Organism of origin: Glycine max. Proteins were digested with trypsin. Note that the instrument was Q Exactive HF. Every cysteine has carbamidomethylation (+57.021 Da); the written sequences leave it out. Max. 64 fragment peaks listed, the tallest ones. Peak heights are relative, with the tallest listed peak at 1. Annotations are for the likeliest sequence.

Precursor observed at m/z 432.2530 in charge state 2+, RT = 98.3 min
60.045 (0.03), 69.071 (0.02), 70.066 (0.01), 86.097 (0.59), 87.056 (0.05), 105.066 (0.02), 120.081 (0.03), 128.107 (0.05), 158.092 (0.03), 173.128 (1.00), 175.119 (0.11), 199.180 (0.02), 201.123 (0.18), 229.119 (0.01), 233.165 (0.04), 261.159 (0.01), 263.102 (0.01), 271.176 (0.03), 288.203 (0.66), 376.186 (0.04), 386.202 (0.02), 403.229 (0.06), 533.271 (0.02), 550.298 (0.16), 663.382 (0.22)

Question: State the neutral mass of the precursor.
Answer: Computed: 862.491 Da. Method: (m/z − 1.00728) × 2.

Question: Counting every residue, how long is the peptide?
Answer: It has 7 residues.

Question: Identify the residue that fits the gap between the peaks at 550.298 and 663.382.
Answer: The interval measures 113.084 and matches leucine or isoleucine (L/I), residue mass 113.084.

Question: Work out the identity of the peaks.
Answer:
| m/z | ion |
|---|---|
| 60.045 | a1 |
| 86.097 | imm(L/I) |
| 120.081 | imm(F) |
| 158.092 | y1-NH3 |
| 173.128 | a2 |
| 175.119 | y1 |
| 201.123 | b2 |
| 229.119 | int(DL) |
| 233.165 | int(IF-CO) |
| 261.159 | int(IF) |
| 263.102 | int(FD) |
| 271.176 | y2-NH3 |
| 288.203 | y2 |
| 376.186 | int(IFD) |
| 386.202 | y3-NH3 |
| 403.229 | y3 |
| 533.271 | y4-NH3 |
| 550.298 | y4 |
| 663.382 | y5 |

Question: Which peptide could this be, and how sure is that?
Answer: SIIFDLR
Probability: 99%

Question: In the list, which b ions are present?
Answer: b2.